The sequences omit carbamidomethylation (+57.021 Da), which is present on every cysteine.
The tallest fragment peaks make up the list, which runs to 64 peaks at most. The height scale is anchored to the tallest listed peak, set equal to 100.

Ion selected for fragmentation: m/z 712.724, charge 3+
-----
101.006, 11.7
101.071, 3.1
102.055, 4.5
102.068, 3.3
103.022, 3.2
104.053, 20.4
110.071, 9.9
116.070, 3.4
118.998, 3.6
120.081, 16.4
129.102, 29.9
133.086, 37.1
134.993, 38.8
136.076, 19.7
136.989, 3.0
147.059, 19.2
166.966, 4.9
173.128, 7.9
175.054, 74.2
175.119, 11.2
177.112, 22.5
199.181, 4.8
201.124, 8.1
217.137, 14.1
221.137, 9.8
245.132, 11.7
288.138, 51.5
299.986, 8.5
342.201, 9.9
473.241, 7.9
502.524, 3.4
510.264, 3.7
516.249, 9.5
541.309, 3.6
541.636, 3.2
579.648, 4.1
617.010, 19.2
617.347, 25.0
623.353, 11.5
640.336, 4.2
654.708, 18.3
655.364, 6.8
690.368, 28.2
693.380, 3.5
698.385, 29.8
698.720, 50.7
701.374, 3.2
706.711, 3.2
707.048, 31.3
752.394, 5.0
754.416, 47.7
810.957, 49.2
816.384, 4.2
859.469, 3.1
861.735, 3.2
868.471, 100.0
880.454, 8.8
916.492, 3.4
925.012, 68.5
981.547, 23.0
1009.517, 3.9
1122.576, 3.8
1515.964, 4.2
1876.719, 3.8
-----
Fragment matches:
175.119	y1
510.264	y4
623.353	y5
752.394	y6
880.454	y7
1122.576	y9
690.368	y11²⁺
754.416	y12²⁺
810.957	y13²⁺
868.471	y14²⁺
925.012	y15²⁺
617.010	y15³⁺
981.547	y16²⁺
654.708	y16³⁺
175.054	b1
288.138	b2
516.249	b4
859.469	y14-H2O²⁺
916.492	y15-NH3²⁺
147.059	a1
706.711	precursor-H2O³⁺
707.048	precursor-NH3³⁺
342.201	int(LLD)
101.071	imm Q
102.055	imm E
104.053	imm M
136.076	imm Y
617.347	y15³⁺+i
Proposed sequence: (+43.01)-MLLDIKTRLEQEIATYR - firm
Modified residues: carbamylation on the N-terminus | Share of listed intensity explained: 63% | Precursor neutral mass: 2135.150 Da | Order not shown by the fragments: T7-R8, L9-E10, A14-Y16

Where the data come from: The sample was taken from Homo sapiens. The sample: run type: fraction series; material: ureter tissue; clinical group: healthy; extract: whole tissue protein extract, OFFGel isoelectric focusing prefractionation, tryptic digest; method: Q Exactive, 120 min reversed-phase gradient, DDA; fraction: OFFGel fraction 3. Enzyme: trypsin. Fragment ions were generated by HCD.